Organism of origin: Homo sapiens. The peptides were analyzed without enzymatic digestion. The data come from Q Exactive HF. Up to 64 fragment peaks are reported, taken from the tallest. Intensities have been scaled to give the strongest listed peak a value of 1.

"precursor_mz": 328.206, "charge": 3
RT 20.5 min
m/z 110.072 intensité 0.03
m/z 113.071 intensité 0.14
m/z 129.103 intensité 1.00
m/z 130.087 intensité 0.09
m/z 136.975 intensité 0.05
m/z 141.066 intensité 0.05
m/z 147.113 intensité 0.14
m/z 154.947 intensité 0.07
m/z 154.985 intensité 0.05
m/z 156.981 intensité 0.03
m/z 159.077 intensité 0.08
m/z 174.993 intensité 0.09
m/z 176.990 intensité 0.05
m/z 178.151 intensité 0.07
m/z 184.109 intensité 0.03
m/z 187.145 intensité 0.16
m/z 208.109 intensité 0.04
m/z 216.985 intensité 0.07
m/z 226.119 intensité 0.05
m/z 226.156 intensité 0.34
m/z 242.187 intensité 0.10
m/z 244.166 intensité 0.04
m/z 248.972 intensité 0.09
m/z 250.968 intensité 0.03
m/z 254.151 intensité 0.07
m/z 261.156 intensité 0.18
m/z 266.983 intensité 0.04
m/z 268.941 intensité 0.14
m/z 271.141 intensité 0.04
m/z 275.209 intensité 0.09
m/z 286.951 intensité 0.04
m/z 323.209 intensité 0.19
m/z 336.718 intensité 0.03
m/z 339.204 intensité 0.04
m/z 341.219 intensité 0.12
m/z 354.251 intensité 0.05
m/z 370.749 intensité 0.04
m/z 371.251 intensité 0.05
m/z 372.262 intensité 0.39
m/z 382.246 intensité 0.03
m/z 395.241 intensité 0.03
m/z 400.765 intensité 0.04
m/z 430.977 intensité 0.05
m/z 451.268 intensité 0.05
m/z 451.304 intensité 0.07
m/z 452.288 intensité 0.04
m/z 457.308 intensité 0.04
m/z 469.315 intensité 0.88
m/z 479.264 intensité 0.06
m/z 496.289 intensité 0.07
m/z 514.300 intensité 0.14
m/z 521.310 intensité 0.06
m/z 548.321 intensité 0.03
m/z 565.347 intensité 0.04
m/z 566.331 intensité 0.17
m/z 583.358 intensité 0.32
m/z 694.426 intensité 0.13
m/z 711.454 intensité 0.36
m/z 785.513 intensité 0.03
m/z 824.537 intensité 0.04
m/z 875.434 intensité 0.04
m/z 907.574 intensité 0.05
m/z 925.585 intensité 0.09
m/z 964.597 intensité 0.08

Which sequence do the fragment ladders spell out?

With a charge of 3+, the precursor at m/z 328.206 amounts to 981.596 Da as a neutral molecule.

Starting from water plus a proton (19.018), the y series reads from the C-terminus:
y1 147.113: +128.095 = K
y2 275.209: +128.096 = K
y3 372.262: +97.053 = P
y4 469.315: +97.053 = P
y5 583.358: +114.043 = N
y6 711.454: +128.096 = K
y7 824.537: +113.083 = L/I
y8 925.585: +101.048 = T
MH+ - last y ion: 57.02 = G

b ladder as read from the N-terminus, with a proton (1.007) as the base:
b2 159.077: +158.070 = perhaps A + S, or G + T (order unknown)
b? 514.300: +355.223 = a stretch of undetermined residues

The assignment is GTLKNPPKK, and calculation gives its mass as 981.597 Da. Caveat: nothing in these steps tells L from I.

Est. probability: 0.99
What each peak is:
147.11 y1+
275.21 y2+
372.26 y3+
469.32 y4+
583.36 y5+
711.45 y6+
824.54 y7+
925.59 y8+
159.08 b2+
514.30 b5+
129.10 y1-H2O+
130.09 y1-NH3+
354.25 y3-H2O+
451.30 y4-H2O+
452.29 y4-NH3+
566.33 y5-NH3+
694.43 y6-NH3+
907.57 y8-H2O+
141.07 b2-H2O+
254.15 b3-H2O+
382.25 b4-H2O+
496.29 b5-H2O+
244.17 a3+
226.16 internal PK
242.19 internal LK
323.21 internal PPK